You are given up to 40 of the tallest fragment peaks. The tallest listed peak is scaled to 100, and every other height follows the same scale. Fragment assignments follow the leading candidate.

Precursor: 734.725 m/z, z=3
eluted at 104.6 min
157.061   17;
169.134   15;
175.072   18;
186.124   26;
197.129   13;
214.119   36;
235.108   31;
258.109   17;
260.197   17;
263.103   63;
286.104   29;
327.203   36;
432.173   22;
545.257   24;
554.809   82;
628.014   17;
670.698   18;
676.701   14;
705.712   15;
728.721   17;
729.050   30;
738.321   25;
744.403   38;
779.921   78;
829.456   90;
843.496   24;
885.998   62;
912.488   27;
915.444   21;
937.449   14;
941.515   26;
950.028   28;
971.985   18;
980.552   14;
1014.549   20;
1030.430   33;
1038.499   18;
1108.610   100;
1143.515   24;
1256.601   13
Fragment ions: 157.061 [b2-H2O+], 175.072 [b2+], 258.109 [internal EQ], 260.197 [y2+], 286.104 [b3-H2O+], 432.173 [b4+], 545.257 [b5+], 554.809 [y9++], 676.701 [y17+++], 705.712 [y18+++], 728.721 [precursor-H2O+++], 729.050 [precursor-NH3+++], 744.403 [y12++], 779.921 [y13++], 829.456 [y14++], 843.496 [y7+], 885.998 [y15++], 915.444 [b16++], 941.515 [y16-NH3++], 950.028 [y16++], 971.985 [b17++], 980.552 [y8+], 1014.549 [y17++], 1108.610 [y9+]
Peptide call: SSEQLVAHLEQHNINELLK (confidence 0.99)
Modifications: none; Elemental formula: C95H156N28O32; Monoisotopic mass: 2201.1440 Da; Bond coverage: 12 of 18; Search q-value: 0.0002; Source protein: GTPase-GDP dissociation stimulator vimar (vimar, A1Z6S7); Residues: 606-624; Organism: Drosophila melanogaster; Measured neutral mass: 2201.153 Da; Order taken from the database: H8-E10, N13-E16, L18-K19

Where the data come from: This sample is of Drosophila melanogaster origin. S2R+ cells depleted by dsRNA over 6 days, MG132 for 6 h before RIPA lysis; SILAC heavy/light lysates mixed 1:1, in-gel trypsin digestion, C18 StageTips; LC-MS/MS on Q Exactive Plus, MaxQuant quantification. Enzymatic digestion was performed using trypsin. Spectra were recorded on Q Exactive Plus using HCD fragmentation.